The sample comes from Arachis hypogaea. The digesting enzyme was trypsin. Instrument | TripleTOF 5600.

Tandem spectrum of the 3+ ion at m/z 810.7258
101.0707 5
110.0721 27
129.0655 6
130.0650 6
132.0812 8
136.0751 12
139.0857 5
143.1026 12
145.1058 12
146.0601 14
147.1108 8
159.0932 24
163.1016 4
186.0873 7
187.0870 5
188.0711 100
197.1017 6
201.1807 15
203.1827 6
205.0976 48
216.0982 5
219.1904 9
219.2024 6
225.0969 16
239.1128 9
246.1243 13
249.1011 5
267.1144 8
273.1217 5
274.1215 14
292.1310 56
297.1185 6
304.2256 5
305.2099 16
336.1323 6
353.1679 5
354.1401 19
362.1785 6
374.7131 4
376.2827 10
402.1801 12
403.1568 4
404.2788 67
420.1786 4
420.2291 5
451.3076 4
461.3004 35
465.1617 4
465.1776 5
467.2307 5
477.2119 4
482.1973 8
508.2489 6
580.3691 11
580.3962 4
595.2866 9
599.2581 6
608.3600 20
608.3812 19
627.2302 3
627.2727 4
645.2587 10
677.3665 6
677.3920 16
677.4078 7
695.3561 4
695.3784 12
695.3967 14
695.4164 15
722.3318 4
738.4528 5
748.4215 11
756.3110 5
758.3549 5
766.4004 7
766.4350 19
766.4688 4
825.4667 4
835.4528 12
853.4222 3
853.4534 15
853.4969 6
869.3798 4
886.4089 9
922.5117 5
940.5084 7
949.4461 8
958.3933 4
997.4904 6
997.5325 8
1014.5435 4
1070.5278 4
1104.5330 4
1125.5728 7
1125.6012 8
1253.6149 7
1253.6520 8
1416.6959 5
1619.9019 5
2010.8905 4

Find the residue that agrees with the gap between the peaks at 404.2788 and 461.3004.
The gap comes to 57.0216. The residue that fits is glycine (G), residue mass 57.0215.

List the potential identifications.
(+304.21)-VGFSASSGQQYQSHELQSW (confidence 99%)

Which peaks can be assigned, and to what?
y1+ 205.0976
y2+ 292.1310
y7+ 886.4089
b1+ 404.2788
b2+ 461.3004
b3+ 608.3812
b4+ 695.3967
b5+ 766.4350
b7+ 940.5084
b8+ 997.5325
b9+ 1125.5728
b10+ 1253.6520
b11+ 1416.6959
b15++ 949.4461
y1-H2O+ 187.0870
y2-H2O+ 274.1215
y3-H2O+ 402.1801
y3-NH3+ 403.1568
y7-NH3+ 869.3798
b4-H2O+ 677.3920
b5-H2O+ 748.4215
b6-H2O+ 835.4528
b7-H2O+ 922.5117
b16-NH3++ 997.4904
b18-H2O++ 1104.5330
a1+ 376.2827
a3+ 580.3691
internal-GQ 186.0873
internal-SH-CO 197.1017
internal-QS 216.0982
internal-SH 225.0969
internal-SHE-H2O 336.1323
internal-SHE 354.1401
internal-GQQY 477.2119
internal-QSHE 482.1973
internal-HELQ 508.2489
immonium Q 101.0707
immonium H 110.0721
immonium Y 136.0751
immonium W 159.0932
cleaved tag 305.2099

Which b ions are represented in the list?
b1, b2, b3, b4, b5, b7, b8, b9, b10, b11 and b15.

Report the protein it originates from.
Legume lectin domain-containing protein (Ahy_A09g041438, A0A445BCR7), residues 242 to 260.